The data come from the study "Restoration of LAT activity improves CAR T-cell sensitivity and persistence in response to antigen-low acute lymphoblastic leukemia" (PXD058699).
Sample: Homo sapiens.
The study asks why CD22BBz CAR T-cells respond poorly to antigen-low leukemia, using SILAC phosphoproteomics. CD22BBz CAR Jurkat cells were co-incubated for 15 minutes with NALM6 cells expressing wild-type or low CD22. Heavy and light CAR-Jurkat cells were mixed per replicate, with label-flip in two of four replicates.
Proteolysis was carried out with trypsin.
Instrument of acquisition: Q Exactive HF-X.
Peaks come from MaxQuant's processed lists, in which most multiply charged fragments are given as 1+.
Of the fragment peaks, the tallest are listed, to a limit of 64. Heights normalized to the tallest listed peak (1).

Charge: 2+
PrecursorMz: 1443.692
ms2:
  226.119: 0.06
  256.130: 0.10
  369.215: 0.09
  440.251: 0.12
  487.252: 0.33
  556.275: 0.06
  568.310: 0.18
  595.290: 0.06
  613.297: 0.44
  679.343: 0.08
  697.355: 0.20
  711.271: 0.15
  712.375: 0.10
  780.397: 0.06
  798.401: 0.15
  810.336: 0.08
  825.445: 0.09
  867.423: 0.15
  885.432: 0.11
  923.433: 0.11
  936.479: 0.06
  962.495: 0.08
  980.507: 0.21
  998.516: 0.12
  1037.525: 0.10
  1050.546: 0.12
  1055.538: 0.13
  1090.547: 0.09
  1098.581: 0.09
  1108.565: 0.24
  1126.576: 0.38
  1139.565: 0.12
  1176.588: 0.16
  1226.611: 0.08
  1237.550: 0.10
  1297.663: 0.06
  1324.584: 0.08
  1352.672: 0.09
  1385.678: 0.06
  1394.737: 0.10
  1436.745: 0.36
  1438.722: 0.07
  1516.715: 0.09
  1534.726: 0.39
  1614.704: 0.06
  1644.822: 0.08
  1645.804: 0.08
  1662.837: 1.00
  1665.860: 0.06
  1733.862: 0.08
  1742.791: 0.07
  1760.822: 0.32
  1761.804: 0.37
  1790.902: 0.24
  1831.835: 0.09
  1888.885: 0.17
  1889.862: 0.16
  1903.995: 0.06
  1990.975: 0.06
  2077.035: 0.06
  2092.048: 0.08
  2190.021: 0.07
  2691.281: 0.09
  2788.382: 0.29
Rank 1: PSALAQETSLGAPEPLSGEQLVGS[Phospho]PQDK
Conf.: confident, 99%
Chemical formula: C120H197N32O48P
Share of listed intensity explained: 77%
Protein match: DNA excision repair protein ERCC-6-like (ERCC6L, Q2NKX8)
Taxon: Homo sapiens
Precursor neutral mass: 2885.369 Da
Explained peaks: 226.12: PQ internal, 256.13: b_3, 369.22: b_4, 440.25: b_5, 487.25: y_4, 556.28: y_5-98, 568.31: b_6, 613.30: y_6-98, 679.34: b_7-18, 697.36: b_7, 711.27: y_6, 780.40: b_8-18, 798.40: b_8, 810.34: y_7, 825.45: y_8-98, 867.42: b_9-18, 885.43: b_9, 923.43: y_8, 980.51: b_10-18, 998.52: b_10, 1037.53: b_11-18, 1055.54: b_11, 1098.58: a_12, 1108.57: b_12-18, 1126.58: b_12, 1139.57: y_11-98, 1226.61: y_12-98, 1237.55: y_11, 1324.58: y_12, 1352.67: b_14, 1436.75: y_14-98, 1516.72: y_14-18, 1534.73: y_14, 1662.84: y_16-98, 1733.86: y_17-98, 1742.79: y_16-18, 1760.82: y_16, 1790.90: y_18-98, 1831.84: y_17, 1888.89: y_18, 1904.00: y_19-98, 2077.04: b_21, 2092.05: y_21-98, 2190.02: y_21